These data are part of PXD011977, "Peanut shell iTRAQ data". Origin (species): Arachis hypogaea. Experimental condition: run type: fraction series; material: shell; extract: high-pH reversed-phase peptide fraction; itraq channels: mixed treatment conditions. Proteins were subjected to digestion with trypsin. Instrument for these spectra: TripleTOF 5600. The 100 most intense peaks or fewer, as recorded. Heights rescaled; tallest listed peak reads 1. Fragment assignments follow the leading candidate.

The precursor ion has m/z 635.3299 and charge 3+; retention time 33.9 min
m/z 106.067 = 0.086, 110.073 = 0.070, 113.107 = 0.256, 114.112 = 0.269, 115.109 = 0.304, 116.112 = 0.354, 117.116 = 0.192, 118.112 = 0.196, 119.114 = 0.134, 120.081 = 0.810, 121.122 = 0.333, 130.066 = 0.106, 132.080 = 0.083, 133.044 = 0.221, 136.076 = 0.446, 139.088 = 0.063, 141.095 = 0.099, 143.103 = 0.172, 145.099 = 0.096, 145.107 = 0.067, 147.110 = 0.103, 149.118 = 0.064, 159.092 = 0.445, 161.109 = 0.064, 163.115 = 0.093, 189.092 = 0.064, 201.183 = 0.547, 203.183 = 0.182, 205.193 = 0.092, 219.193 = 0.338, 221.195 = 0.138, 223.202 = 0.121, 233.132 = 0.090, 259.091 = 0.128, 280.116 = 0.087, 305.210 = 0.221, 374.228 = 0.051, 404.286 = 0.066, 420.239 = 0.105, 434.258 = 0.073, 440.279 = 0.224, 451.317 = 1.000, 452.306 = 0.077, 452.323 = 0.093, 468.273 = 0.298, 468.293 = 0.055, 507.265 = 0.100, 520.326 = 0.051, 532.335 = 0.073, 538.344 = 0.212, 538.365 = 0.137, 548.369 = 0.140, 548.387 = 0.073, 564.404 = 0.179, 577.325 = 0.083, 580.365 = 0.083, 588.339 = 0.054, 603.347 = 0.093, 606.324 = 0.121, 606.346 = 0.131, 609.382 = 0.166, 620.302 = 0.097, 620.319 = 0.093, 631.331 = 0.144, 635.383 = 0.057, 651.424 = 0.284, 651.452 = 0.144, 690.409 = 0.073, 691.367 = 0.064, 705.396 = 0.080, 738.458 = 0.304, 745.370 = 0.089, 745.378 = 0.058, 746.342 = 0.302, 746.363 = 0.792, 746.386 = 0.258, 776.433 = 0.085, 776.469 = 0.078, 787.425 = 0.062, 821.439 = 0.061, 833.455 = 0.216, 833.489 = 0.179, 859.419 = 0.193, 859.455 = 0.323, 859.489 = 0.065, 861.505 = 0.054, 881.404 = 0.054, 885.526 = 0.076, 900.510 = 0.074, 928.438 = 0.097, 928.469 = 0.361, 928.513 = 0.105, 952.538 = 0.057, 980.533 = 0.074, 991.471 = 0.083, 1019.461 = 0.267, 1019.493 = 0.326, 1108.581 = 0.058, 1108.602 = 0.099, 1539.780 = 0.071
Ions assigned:
451.317 → y1
746.363 → b3
136.076 → immonium Y
116.112 → tag reporter
121.122 → tag reporter
1019.493 → b5
859.455 → b4
115.109 → tag reporter
738.458 → y4
468.273 → b1
651.424 → y3
114.112 → tag reporter
113.107 → tag reporter
440.279 → a1
133.044 → immonium C(cam)
305.210 → intact tag
118.112 → tag reporter
117.116 → tag reporter
564.404 → y2
631.331 → b2
119.114 → tag reporter
452.323 → y1 M+1
603.347 → a2
885.526 → y5
434.258 → y5-H2O^2
Proposed peptide: [+304.2054]-YYDLC[+57.0215]FSSLK[+304.2054]
Certainty: secure
PTMs: an iTRAQ 8-plex tag on the N-terminus, carbamidomethylation on C5 and an iTRAQ 8-plex tag on K10
Monoisotopic mass: 1903.0011 Da
Error: -17.4 ppm
Explained intensity: 42%
Neutral mass: 1902.968 Da
Residues whose order the peaks leave open: none